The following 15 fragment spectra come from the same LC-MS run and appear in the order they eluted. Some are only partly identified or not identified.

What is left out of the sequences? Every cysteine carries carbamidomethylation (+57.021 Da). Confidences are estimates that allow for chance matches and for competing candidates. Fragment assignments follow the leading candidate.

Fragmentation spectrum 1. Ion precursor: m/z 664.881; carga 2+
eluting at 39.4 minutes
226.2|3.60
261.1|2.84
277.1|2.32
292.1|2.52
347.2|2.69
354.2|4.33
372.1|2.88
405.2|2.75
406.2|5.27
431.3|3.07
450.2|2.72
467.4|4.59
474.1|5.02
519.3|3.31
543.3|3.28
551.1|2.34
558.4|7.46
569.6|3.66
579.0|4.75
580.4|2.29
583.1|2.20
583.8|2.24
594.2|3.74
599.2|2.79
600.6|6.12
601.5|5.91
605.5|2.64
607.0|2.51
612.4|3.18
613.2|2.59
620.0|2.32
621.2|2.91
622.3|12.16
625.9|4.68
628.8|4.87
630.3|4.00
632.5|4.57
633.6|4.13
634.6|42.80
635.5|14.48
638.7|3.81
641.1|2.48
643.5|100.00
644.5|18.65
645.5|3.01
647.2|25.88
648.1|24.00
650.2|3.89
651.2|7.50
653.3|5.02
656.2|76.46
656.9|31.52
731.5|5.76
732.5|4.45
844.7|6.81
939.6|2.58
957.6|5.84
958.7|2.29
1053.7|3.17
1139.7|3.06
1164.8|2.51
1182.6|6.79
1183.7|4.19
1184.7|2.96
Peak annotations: 347.2 is y3 | 632.5 is y5 | 731.5 is y6 | 844.7 is y7 | 957.6 is y8 | 372.1 is b3 | 1053.7 is b9 | 1182.6 is b10 | 939.6 is y8-H2O | 1139.7 is y10-NH3 | 226.2 is b2-H2O | 354.2 is b3-H2O | 467.4 is b4-H2O | 580.4 is b5-H2O | 1164.8 is b10-H2O | 656.2 is p-H2O++ | 958.7 is y8 isotope | 1183.7 is b10 isotope
Potential peptides:
1. [Carbamyl]-EAKLIVREAEK 70%

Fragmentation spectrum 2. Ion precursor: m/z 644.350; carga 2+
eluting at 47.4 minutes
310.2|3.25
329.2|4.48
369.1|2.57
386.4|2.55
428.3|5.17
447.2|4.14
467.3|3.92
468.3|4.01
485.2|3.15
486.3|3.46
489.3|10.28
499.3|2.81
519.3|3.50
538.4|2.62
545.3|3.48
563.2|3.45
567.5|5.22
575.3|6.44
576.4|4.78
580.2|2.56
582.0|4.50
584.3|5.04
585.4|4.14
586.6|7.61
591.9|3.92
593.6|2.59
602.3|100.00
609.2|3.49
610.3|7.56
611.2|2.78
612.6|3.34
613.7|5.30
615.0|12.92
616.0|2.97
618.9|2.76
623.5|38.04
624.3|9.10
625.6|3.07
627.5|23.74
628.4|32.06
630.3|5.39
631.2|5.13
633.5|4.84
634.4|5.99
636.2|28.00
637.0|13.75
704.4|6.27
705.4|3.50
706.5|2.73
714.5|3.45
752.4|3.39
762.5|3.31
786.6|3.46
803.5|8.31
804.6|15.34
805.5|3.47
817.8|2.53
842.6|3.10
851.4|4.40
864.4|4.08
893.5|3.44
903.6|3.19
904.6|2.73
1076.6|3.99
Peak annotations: 447.2 is y3 | 575.3 is y5 | 704.4 is y6 | 803.5 is y7 | 386.4 is b4 | 485.2 is b5 | 584.3 is b6 | 369.1 is b4-NH3 | 467.3 is b5-H2O | 468.3 is b5-NH3 | 752.4 is b8-H2O | 636.2 is p-NH3++ | 705.4 is y6 isotope
Potential peptides:
1. SINAVVEGAKEK[Carbamyl] 35%
2. SINAVVEGAK[Carbamyl]EK 5%
These differ only in where the modification sits.

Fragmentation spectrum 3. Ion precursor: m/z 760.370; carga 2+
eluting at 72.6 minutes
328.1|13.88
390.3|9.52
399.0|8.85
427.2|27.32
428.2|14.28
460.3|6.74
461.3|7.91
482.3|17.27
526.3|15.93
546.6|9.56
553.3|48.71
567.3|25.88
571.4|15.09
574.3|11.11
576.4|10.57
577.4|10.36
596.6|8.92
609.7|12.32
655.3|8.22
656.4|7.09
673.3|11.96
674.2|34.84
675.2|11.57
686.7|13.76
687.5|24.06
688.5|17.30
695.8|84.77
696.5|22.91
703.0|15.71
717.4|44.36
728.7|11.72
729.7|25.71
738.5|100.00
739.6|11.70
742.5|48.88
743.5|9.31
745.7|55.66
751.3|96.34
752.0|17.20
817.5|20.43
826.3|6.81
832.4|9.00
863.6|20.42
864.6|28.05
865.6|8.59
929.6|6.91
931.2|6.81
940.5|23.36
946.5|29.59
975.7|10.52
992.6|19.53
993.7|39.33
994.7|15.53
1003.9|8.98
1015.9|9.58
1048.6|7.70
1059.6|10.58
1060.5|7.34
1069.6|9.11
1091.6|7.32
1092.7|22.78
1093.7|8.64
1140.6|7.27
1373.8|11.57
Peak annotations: 460.3 is y4 | 817.5 is y7 | 946.5 is y8 | 1059.6 is y9 | 461.3 is b4 | 574.3 is b5 | 832.4 is b7 | 1373.8 is b12 | 687.5 is b12++ | 929.6 is y8-NH3 | 751.3 is p-H2O++
Potential peptides:
1. AEEMIEEGK[Carbamyl]ELAK 90%

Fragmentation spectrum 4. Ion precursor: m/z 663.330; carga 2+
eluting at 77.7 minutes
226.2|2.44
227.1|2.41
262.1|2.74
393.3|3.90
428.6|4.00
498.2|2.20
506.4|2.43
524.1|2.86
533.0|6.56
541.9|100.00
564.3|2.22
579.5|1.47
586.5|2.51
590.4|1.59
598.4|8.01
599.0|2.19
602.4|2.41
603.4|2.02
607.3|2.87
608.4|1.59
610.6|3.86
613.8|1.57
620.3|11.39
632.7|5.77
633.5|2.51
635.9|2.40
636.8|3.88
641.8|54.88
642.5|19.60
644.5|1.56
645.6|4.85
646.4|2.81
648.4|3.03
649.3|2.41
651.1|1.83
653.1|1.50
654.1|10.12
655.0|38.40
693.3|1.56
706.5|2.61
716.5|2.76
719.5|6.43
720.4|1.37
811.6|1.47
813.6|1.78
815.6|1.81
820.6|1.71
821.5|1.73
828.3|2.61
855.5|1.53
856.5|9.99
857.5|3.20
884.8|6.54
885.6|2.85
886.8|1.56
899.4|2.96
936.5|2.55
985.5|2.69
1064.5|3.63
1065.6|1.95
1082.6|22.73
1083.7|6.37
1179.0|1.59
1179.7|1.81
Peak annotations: 262.1 is y2 | 393.3 is y3 | 506.4 is y4 | 620.3 is y5 | 719.5 is y6 | 856.5 is y7 | 985.5 is y8 | 1082.6 is y9 | 541.9 is y9++ | 598.4 is y10++ | 607.3 is b5 | 706.5 is b6 | 602.4 is y5-H2O | 226.2 is b2-H2O | 654.1 is p-H2O++ | 720.4 is y6 isotope | 857.5 is y7 isotope | 1083.7 is y9 isotope
Potential peptides:
1. [Carbamyl]-SLPEHVNLMDK 80%

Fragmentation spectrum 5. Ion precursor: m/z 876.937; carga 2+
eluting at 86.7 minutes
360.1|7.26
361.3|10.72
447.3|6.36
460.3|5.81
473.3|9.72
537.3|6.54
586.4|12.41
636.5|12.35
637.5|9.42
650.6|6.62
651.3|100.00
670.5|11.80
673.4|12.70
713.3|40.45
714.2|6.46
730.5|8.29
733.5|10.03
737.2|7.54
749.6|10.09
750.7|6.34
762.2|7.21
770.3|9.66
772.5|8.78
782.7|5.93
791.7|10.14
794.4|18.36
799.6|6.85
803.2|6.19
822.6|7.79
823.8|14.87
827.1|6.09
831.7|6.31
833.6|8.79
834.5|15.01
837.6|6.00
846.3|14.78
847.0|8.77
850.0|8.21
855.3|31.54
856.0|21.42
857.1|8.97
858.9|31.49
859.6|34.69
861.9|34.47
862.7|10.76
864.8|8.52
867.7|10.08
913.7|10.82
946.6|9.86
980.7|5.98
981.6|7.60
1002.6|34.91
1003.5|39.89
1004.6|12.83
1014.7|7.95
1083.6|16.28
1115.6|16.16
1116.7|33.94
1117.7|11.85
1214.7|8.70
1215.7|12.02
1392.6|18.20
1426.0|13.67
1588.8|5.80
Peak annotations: 361.3 is y3 | 460.3 is y4 | 670.5 is y6 | 799.6 is y7 | 913.7 is y8 | 1014.7 is y9 | 1115.6 is y10 | 791.7 is y14++ | 1083.6 is b9 | 1392.6 is b12 | 650.6 is y12-H2O++ | 1588.8 is b14-H2O
Potential peptides:
1. [Carbamyl]-QTYDSTTNEPIVTIK 35%

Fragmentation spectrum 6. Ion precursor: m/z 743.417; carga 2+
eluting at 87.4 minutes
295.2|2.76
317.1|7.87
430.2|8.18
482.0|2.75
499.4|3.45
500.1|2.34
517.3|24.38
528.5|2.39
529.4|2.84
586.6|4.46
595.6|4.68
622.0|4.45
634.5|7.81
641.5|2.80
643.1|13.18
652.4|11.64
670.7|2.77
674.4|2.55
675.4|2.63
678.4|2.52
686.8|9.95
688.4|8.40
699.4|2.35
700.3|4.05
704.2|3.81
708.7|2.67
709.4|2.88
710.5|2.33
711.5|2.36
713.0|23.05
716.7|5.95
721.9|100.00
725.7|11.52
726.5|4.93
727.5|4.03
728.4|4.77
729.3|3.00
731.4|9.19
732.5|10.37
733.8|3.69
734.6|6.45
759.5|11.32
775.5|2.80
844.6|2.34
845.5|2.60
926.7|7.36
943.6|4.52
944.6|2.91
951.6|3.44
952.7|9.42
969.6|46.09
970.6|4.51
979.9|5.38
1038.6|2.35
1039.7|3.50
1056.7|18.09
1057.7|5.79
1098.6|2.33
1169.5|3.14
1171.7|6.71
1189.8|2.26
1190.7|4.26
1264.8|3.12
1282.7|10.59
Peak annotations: nothing assigned
Potential peptides: unknown

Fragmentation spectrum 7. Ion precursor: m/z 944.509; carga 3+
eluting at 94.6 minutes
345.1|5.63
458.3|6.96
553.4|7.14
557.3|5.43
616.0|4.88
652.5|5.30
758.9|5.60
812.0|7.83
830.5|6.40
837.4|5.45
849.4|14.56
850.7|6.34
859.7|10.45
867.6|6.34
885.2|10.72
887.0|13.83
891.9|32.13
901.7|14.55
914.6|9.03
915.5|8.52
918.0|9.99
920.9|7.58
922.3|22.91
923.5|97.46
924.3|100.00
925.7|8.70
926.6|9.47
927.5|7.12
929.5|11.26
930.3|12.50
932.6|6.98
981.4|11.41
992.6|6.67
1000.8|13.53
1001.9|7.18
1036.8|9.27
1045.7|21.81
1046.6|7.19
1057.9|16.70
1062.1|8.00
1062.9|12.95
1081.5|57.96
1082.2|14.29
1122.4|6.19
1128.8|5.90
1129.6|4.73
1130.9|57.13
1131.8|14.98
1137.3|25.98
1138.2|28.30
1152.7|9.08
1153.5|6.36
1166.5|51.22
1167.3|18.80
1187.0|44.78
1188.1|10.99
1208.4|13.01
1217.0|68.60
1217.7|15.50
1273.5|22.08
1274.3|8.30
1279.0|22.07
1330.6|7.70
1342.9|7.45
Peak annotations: 923.5 is y17++ | 981.4 is y18++ | 1045.7 is y19++ | 1081.5 is y20++ | 1130.9 is y21++ | 1166.5 is y22++ | 1217.0 is y23++ | 1273.5 is y24++ | 849.4 is y24+++ | 887.0 is y25+++ | 922.3 is b18++ | 1279.0 is b25++ | 1342.9 is b26++ | 553.4 is b6-H2O | 652.5 is b7-H2O | 914.6 is y17-H2O++ or y26-H2O+++
Potential peptides:
1. ATILTAVAEDPTGYGRIIRSENGAVQK isolated at M+1 90%
2. ATILTAVAEDPTGYGRIIRSEN[Deamidated]GAVQK 10%
The 1 Da shift has two readings: isotope or deamidation.

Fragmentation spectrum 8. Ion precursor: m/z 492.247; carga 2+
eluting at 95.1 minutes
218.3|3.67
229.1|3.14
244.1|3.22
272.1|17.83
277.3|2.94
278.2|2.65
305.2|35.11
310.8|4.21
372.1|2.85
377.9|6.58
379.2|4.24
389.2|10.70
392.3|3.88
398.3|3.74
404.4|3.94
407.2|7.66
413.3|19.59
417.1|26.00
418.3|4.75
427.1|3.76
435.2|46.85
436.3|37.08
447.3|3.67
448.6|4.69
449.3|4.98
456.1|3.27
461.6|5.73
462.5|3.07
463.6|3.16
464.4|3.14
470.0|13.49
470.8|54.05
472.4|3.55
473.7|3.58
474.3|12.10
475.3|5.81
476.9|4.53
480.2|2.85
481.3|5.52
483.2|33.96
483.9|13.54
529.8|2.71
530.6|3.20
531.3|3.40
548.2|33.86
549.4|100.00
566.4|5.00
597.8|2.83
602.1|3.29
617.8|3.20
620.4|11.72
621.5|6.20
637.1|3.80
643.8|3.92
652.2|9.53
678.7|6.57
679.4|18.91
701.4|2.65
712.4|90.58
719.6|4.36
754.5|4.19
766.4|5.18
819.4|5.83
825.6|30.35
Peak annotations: 218.3 is y2 | 305.2 is y3 | 436.3 is y4 | 549.4 is y5 | 712.4 is y6 | 825.6 is y7 | 413.3 is y7++ | 272.1 is b2 | 435.2 is b3 | 548.2 is b4 | 679.4 is b5 | 766.4 is b6 | 417.1 is b3-H2O | 819.4 is b7-H2O | 244.1 is a2 | 407.2 is a3 | 483.2 is p-H2O++
Potential peptides:
1. [Carbamyl]-DLYLMSAK 85%

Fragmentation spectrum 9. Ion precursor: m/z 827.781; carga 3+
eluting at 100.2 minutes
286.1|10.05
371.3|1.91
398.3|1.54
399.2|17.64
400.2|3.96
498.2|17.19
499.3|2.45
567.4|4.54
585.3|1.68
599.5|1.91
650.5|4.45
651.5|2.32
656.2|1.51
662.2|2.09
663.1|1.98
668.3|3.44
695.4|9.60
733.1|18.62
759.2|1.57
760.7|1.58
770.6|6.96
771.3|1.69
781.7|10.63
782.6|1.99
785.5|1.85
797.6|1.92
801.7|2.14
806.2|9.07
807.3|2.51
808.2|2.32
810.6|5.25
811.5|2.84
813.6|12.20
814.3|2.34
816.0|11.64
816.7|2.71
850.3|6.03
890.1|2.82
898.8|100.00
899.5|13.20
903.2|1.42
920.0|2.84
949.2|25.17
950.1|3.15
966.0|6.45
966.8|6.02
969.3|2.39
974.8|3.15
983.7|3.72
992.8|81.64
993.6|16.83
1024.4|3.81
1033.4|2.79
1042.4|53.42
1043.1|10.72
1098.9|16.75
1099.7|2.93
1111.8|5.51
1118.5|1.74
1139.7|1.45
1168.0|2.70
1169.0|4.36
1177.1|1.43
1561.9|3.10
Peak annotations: 733.1 is y15++ | 1561.9 is y16 | 781.7 is y16++ | 850.3 is y17++ | 898.8 is y18++ | 949.2 is y19++ | 992.8 is y20++ | 662.2 is y20+++ | 1042.4 is y21++ | 1098.9 is y22++ | 770.6 is y23+++ | 286.1 is b2 | 399.2 is b3 | 498.2 is b4 | 585.3 is b5 | 1111.8 is b22++ | 1168.0 is b23++ | 668.3 is b6-H2O | 816.0 is b16-H2O++ | 695.4 is b13-H2O++ or y21+++ | 400.2 is b3 isotope | 499.3 is b4 isotope
Potential peptides:
1. [Carbamyl]-EIIVSTPHPTAAFVAARAGSMAIK 90%

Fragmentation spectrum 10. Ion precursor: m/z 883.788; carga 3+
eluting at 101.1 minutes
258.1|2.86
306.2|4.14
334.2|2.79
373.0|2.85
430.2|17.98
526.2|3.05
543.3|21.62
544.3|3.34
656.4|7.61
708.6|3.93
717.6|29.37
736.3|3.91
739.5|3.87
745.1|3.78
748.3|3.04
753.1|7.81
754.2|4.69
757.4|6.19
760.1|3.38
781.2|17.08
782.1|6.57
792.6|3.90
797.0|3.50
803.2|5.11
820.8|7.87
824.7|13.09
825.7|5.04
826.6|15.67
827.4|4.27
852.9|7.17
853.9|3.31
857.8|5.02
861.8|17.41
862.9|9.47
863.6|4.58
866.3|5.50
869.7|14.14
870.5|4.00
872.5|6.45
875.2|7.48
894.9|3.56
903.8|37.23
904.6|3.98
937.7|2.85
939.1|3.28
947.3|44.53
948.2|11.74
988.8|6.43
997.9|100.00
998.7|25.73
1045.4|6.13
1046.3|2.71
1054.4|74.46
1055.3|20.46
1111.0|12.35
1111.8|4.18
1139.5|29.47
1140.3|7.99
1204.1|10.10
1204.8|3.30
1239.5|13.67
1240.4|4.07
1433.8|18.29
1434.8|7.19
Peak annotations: 781.2 is y14++ | 824.7 is y15++ | 875.2 is y16++ | 903.8 is y17++ | 947.3 is y18++ | 997.9 is y19++ | 1054.4 is y20++ | 1111.0 is y21++ | 1139.5 is y22++ | 1239.5 is y24++ | 826.6 is y24+++ | 373.0 is b3 | 430.2 is b4 | 543.3 is b5 | 656.4 is b6 | 757.4 is b7 | 1204.1 is b23++ or y23++ | 544.3 is b5 isotope
Potential peptides:
1. [Carbamyl]-EAEGLLTSGTSGPSINRELLEHAPK 90%

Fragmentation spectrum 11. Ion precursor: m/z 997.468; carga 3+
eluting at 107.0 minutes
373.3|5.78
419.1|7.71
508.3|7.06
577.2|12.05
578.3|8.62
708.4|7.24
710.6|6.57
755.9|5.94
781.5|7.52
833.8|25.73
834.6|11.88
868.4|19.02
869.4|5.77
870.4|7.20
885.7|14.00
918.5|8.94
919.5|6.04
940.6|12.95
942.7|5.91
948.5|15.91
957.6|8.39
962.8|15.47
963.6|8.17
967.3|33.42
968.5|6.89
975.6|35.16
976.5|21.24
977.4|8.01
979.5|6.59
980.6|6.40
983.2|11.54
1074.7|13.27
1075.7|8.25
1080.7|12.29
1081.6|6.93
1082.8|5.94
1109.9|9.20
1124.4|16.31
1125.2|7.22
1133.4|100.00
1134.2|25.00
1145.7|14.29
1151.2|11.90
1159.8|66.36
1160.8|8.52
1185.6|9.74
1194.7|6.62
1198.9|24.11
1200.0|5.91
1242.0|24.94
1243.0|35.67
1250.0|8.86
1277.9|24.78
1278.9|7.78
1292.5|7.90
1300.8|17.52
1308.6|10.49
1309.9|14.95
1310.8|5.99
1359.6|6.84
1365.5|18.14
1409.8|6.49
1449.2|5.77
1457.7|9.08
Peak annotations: 373.3 is y3 | 710.6 is y6 | 781.5 is y7 | 868.4 is y8 | 967.3 is y9 | 1080.7 is y10 | 962.8 is y17++ | 1133.4 is y20++ | 1198.9 is y21++ | 1242.0 is y22++ | 1277.9 is y23++ | 1409.8 is y25++ | 508.3 is b4 | 833.8 is b14++ | 1309.9 is b23++ | 419.1 is b3-H2O | 577.2 is b5-H2O | 708.4 is b6-H2O | 1300.8 is b23-H2O++ | 869.4 is y8 isotope | 968.5 is y9 isotope | 1081.6 is y10 isotope
Potential peptides:
1. [Carbamyl]-ETYASMPEDERENAMLIVSAHSLPEK 80%

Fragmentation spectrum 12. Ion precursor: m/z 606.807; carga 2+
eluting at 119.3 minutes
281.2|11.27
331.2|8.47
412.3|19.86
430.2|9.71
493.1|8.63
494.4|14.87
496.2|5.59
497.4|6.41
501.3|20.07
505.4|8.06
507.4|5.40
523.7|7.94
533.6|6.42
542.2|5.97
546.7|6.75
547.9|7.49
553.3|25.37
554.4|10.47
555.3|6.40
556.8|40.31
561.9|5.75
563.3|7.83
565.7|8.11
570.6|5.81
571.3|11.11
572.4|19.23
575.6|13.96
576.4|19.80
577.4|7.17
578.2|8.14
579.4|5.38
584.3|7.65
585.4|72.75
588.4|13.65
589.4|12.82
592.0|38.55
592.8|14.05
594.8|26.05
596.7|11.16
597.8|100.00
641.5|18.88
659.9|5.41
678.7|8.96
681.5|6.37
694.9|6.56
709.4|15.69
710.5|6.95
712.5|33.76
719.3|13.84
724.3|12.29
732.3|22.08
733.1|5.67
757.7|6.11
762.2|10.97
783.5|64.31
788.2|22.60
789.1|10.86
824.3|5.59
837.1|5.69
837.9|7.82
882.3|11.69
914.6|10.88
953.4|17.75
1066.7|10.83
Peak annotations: 331.2 is y3 | 494.4 is y4 | 641.5 is y5 | 712.5 is y6 | 783.5 is y7 | 914.6 is y8 | 556.8 is y10++ | 430.2 is b4 | 501.3 is b5 | 572.4 is b6 | 719.3 is b7 | 882.3 is b8 | 953.4 is b9 | 1066.7 is b10 | 547.9 is y10-H2O++ | 281.2 is b3-H2O | 412.3 is b4-H2O | 597.8 is p-H2O++
Potential peptides:
1. [Carbamyl]-GPTMAAFYALK 85%

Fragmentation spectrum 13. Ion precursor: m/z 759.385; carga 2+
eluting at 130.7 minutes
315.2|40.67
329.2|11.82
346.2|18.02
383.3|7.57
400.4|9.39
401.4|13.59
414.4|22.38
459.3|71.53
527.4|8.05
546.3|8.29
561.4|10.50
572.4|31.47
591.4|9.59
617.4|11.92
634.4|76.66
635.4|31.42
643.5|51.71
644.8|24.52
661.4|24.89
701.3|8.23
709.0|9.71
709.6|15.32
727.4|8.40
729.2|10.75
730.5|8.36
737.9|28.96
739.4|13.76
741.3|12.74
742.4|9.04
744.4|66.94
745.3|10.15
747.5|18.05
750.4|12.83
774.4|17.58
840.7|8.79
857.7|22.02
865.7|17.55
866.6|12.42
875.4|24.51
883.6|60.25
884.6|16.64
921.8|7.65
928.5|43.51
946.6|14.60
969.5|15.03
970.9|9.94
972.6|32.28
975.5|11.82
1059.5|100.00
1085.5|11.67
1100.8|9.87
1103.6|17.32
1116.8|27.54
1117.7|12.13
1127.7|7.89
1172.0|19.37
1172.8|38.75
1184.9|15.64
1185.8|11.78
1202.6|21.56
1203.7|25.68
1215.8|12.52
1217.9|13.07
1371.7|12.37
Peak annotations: 346.2 is y3 | 459.3 is y4 | 572.4 is y5 | 643.5 is y6 | 744.4 is y7 | 857.7 is y8 | 972.6 is y9 | 1100.8 is y10 | 1215.8 is y11 | 709.6 is y13++ | 546.3 is b5 | 661.4 is b6 | 774.4 is b7 | 875.4 is b8 | 1059.5 is b10 | 1172.8 is b11 | 1371.7 is b13 | 329.2 is y3-NH3 | 928.5 is b9-H2O | 750.4 is p-H2O++ | 745.3 is y7 isotope
Potential peptides:
1. [Carbamyl]-GMADQDITAILQAK 85%

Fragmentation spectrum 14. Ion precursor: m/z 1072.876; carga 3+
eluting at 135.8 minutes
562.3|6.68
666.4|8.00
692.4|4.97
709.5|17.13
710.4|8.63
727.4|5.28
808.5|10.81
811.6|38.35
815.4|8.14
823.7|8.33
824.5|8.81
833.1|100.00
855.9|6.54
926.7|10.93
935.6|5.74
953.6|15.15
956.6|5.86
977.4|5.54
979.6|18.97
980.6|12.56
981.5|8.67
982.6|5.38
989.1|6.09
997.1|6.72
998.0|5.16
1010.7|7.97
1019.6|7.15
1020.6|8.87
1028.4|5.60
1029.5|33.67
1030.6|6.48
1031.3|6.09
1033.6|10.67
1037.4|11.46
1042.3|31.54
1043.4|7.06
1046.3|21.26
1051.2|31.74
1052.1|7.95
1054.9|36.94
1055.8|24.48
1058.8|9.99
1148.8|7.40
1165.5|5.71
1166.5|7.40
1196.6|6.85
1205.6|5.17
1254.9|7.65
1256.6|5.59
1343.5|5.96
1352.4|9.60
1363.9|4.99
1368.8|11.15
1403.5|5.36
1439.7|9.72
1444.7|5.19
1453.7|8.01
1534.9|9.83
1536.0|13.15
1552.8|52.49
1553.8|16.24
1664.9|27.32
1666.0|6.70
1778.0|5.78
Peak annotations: 562.3 is y4 | 709.5 is y5 | 808.5 is y6 | 1368.8 is y11 | 1439.7 is y12 | 1664.9 is y14 | 833.1 is y14++ | 997.1 is y17++ | 953.6 is b10 | 1453.7 is b15 | 727.4 is b15++ | 1552.8 is b16 | 1778.0 is b18 | 1148.8 is b23++ | 1254.9 is b25++ | 1536.0 is b29++ | 692.4 is y5-NH3 | 1534.9 is b16-H2O | 710.4 is y5 isotope | 1553.8 is b16 isotope | 1666.0 is y14 isotope
Potential peptides:
1. TAGPSTPVEITGLNDVPQAGDQFLVFK[Carbamyl]DEK 40%

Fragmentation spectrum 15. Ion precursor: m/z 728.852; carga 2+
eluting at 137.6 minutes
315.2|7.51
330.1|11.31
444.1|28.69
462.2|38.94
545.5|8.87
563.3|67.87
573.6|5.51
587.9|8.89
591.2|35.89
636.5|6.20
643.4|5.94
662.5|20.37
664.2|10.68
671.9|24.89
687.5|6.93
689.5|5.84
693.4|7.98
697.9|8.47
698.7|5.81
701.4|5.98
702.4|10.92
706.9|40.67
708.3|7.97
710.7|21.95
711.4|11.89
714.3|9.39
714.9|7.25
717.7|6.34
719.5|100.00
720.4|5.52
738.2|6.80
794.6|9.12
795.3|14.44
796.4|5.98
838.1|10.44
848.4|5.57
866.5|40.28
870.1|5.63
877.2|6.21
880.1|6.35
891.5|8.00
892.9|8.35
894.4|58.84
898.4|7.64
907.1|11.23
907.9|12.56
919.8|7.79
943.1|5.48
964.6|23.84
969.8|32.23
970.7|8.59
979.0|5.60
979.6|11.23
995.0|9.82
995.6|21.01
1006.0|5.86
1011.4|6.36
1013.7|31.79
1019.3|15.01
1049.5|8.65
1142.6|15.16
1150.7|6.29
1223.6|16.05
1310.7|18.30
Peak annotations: 462.2 is y4 | 563.3 is y5 | 662.5 is y6 | 719.5 is y7 | 866.5 is y8 | 1013.7 is y9 | 1142.6 is y10 | 636.5 is y11++ | 671.9 is y12++ | 315.2 is b3 | 444.1 is b4 | 591.2 is b5 | 738.2 is b6 | 795.3 is b7 | 894.4 is b8 | 1223.6 is b11 | 1310.7 is b12 | 330.1 is y3-NH3 | 701.4 is y7-H2O | 702.4 is y7-NH3 | 848.4 is y8-H2O | 995.6 is b9 or y9-H2O | 796.4 is b7 isotope
Potential peptides:
1. [Carbamyl]-AAEEFFGVTDLSK 90%

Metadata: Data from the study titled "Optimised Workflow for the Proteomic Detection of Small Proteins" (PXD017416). The sample under study is from Bacillus subtilis subsp. subtilis str. 168. Cells sonicated; optional small-protein enrichment on 8.5 nm pore styrene-divinylbenzene resin; TCEP/iodoacetamide; digestion with trypsin, Lys-C or Arg-C (RapiGest in main experiment); C18 tips; nanoLC C18 20 cm; top20 CID on Orbitrap Elite or top10 HCD on Q Exactive. Conditions of this sample: strain: 168 trp+; material: cells; extract: Lys-C digest; method: LTQ Orbitrap Elite, CID. For digestion, trypsin was used. How were the ions fragmented? By CID. Fragment tolerance: 0.5 m/z.